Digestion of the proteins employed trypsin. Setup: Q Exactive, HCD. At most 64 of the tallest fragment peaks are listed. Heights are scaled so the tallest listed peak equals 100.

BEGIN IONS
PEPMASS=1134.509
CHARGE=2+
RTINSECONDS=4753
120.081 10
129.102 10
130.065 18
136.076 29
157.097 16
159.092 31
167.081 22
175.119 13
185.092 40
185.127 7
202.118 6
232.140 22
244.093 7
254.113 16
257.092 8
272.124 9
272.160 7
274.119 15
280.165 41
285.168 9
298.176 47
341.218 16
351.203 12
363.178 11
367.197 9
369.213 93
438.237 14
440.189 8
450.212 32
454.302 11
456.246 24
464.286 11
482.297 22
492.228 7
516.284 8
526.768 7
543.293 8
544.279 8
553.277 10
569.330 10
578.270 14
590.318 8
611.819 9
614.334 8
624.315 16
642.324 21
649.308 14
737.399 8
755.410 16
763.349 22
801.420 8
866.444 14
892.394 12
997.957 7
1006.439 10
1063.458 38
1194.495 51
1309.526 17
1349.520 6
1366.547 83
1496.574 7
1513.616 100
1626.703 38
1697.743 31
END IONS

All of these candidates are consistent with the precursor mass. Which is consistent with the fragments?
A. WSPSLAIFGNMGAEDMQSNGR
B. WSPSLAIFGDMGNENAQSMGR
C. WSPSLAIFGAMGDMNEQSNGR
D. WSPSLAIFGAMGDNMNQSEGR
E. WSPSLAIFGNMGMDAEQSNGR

(B)
The b and y ions that match come to 11 for A, 20 for B, 11 for C, 11 for D and 11 for E.

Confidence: 99%
Matched peaks: imm. F 120.081 | internal SP-CO 157.097 | imm. W 159.092 | internal SP-H2O 167.081 | y1 175.119 | internal SP 185.092 | internal LA 185.127 | y2 232.140 | internal NE 244.093 | internal SPS-H2O 254.113 | internal SPS 272.124 | internal SLA 272.160 | b2 274.119 | internal PSL-H2O 280.165 | internal PSL 298.176 | y3 363.178 | internal PSLA 369.213 | b4-H2O 440.189 | y4 450.212 | internal PSLAI 482.297 | b5-H2O 553.277 | y5 578.270 | a6 614.334 | b6-H2O 624.315 | b6 642.324 | y6 649.308 | b7-H2O 737.399 | b7 755.410 | y7 763.349 | y8 892.394 | y19(2+) 997.957 | y9 1006.439 | y10 1063.458 | y11 1194.495 | y12 1309.526 | y13-NH3 1349.520 | y13 1366.547 | y14-NH3 1496.574 | y14 1513.616 | y15 1626.703 | y16 1697.743